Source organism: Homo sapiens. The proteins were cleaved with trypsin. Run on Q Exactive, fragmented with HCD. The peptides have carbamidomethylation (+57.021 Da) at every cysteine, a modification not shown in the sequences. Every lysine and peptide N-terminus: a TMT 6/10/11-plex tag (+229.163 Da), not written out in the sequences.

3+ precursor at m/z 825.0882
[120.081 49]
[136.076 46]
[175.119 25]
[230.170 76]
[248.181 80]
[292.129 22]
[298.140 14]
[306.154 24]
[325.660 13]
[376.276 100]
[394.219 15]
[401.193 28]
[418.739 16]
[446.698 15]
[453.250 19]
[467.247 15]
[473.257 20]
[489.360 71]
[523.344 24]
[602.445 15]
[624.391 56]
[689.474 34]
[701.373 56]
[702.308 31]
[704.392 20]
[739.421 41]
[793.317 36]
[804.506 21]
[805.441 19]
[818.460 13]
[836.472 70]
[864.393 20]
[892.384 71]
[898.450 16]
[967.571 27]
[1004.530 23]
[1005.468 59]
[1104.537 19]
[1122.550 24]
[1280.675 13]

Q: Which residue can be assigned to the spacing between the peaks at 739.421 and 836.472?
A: A difference of 97.051 is observed; it matches proline (P), residue mass 97.053.

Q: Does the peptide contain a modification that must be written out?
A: Yes (deamidation on N15).

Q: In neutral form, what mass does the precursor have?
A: It is 2472.243 Da, since (m/z − 1.00728) × 3 gives that value.

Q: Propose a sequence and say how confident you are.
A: GADCCVLVFDVTAPN(+0.98)TFK (confidence 99%)

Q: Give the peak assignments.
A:
imm. F	120.081
whole tag	230.170
y1	376.276
y5^2+	418.739
b3	473.257
y2	523.344
y3	624.391
y4	739.421
b5	793.317
y5-18	818.460
y5	836.472
a6	864.393
b6	892.384
b7	1005.468
b8	1104.537